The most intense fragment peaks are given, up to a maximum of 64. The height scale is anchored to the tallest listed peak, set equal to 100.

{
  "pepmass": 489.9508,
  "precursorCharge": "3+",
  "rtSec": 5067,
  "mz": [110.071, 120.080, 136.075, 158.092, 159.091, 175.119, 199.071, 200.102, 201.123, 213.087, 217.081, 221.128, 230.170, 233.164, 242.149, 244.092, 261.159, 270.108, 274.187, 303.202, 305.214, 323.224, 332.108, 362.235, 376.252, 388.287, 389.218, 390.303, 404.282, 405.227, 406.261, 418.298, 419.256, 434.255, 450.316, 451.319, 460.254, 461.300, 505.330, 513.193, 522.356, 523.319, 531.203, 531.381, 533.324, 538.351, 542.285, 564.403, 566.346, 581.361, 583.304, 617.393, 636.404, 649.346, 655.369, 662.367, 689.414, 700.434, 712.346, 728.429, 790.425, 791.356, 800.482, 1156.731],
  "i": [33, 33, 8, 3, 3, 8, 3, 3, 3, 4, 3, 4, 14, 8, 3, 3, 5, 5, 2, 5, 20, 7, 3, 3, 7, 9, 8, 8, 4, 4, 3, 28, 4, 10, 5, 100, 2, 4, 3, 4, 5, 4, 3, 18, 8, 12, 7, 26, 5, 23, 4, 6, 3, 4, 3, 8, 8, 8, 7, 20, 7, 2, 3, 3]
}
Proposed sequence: FLQASEDLLK[+304.2071] [99%]
Formula: C61[13C]7H111N13[15N]2O20
Monoisotopic mass: 1466.8305 Da
Error: +0.0 ppm
Residues whose order the peaks leave open: F1-L2, S5-D7
Labelled peaks: 120.08 is imm(F); 233.16 is a2; 261.16 is b2; 305.21 is cleaved tag; 332.11 is internal SED; 389.22 is b3; 451.32 is y1; 460.25 is b4; 564.40 is y2; 791.36 is b7

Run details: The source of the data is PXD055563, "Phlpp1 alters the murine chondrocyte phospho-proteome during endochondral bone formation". Sampled organism(s): Mus musculus. Recorded for this sample: material: chondrocytes; extract: total protein (unenriched); fraction: 02. Digestion of the proteins employed trypsin. Recorded on Orbitrap Fusion Lumos.